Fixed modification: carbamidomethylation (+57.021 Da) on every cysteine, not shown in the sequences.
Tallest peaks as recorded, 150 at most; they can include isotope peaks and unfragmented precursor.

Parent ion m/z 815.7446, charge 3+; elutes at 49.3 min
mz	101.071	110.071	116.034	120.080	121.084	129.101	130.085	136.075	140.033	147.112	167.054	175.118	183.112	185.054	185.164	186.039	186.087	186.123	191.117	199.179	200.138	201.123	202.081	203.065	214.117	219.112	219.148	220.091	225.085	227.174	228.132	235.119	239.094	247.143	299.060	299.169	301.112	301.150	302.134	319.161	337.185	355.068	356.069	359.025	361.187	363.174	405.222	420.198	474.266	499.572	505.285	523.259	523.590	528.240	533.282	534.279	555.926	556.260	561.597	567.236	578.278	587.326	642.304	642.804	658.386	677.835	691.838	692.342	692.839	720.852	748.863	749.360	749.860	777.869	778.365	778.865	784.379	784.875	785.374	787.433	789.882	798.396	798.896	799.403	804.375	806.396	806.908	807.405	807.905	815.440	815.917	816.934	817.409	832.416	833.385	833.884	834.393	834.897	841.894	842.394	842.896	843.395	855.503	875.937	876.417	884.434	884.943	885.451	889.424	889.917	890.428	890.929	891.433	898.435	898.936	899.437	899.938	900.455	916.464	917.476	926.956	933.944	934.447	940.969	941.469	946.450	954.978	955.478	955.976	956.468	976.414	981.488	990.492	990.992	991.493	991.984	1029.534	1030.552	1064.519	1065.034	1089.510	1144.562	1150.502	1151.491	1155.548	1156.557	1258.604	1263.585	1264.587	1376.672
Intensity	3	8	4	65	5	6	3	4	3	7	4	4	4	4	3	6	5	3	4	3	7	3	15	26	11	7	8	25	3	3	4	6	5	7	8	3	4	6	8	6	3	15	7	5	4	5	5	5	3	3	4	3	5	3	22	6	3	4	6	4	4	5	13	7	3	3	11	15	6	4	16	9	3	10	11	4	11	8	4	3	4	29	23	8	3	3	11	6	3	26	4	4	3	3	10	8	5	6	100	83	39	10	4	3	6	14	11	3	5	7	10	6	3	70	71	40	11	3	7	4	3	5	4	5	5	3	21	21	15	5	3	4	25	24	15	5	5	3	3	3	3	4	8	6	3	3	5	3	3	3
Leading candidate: GAPHGIPTTHADQVNADLLAFVNS
Confidence: 0.99
Elemental formula: C107H165N31O35; Explained intensity: 71%; Bond coverage: 15 of 23; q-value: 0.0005; Order taken from the database: G1-H4, P7-T9, H10-D12, N23-S24
Peak identities: 841.89 b17++; 842.39 b17++ M+1; 898.94 b18++ M+1; 898.44 b18++; 120.08 Imm-F; 899.44 b18++ M+2; 842.90 b17++ M+2; 798.40 y15-H2O++; 203.07 y2-NH3; 220.09 y2; 990.49 b20++; 990.99 b20++ M+1; 798.90 y15-H2O++ M+1; 533.28 b6; 954.98 b19++; 955.48 b19++ M+1; 748.86 b15++; 202.08 y2-H2O; 955.98 b19++ M+2; 692.34 b14++ M+1; 991.49 b20++ M+2; 642.30 b13++; 691.84 b14++; 784.38 b16++; 214.12 int VN; 899.94 b18++ M+3; 843.40 b17++ M+3; 833.39 b17-NH3++; 749.36 b15++ M+1; 110.07 Imm-H; 302.13 y3-NH3; 219.15 int FV-CO; 833.88 b17-NH3++ M+1; 799.40 y15-H2O++ M+2; 784.88 b16++ M+1; 642.80 b13++ M+1; 200.14 int QV-CO; 889.92 b18-NH3++; 219.11 int AF; 247.14 int FV; 301.15 y3-H2O; 319.16 y3; 235.12 int PH; 692.84 b14++ M+2; 420.20 b5; 121.08 Imm-F M+1; 889.42 b18-H2O++; 363.17 b4; 186.09 int NA; 405.22 int PHGI; 578.28 b12++; 228.13 int QV; 301.11 int NAD; 505.29 a6; 361.19 int FVN; 981.49 b20-H2O++; 191.12 int AF-CO; 785.37 b16++ M+2; 101.07 a2; 946.45 b19-NH3++; 1156.56 b12 M+1; 199.18 int LL-CO; 749.86 b15++ M+2; 227.17 int LL; 1155.55 b12; 832.42 b9; 186.12 int VN-CO

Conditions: Digestion protease: trypsin. The instrument in this experiment was Q Exactive HF-X.